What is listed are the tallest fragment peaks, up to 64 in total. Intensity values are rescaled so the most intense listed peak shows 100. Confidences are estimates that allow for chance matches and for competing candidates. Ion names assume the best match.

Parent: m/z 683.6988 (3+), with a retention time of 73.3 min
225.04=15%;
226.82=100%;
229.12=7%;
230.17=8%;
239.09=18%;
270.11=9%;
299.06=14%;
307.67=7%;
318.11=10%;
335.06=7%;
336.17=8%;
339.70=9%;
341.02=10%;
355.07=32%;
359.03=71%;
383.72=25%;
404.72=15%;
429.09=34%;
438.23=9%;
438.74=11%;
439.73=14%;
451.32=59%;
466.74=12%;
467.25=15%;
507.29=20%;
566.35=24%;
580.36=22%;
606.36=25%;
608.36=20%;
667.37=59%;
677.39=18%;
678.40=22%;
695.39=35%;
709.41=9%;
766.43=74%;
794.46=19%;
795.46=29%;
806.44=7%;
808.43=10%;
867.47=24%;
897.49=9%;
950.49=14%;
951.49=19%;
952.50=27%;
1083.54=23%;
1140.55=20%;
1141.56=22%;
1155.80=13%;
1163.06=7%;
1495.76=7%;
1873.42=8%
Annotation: y1 at 451.32, y2 at 580.36, y3 at 709.41, y4++ at 383.72, y5 at 867.47, b3 at 667.37, b4 at 766.43, b5 at 897.49, b7 at 1083.54, b6-H2O at 950.49, b6-NH3 at 951.49, internal MAD at 318.11
Sequence: [TMTpro]-YAQVMADVTGEQ[Deamidated]K[TMTpro] (high)
Mods: a TMTpro tag on the N-terminus, deamidation on Q12 and a TMTpro tag on K13 | Calculated mass: 2048.0745 Da | Error: +0.0 ppm | Explained intensity: 32% | Cleavages seen: 9 of 12 | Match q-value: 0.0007 | Precursor neutral mass: 2048.075 Da | Residues whose order the peaks leave open: Y1-Q3, A6-D7

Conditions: The enzyme used for digestion was trypsin. Spectra from Orbitrap Fusion Lumos.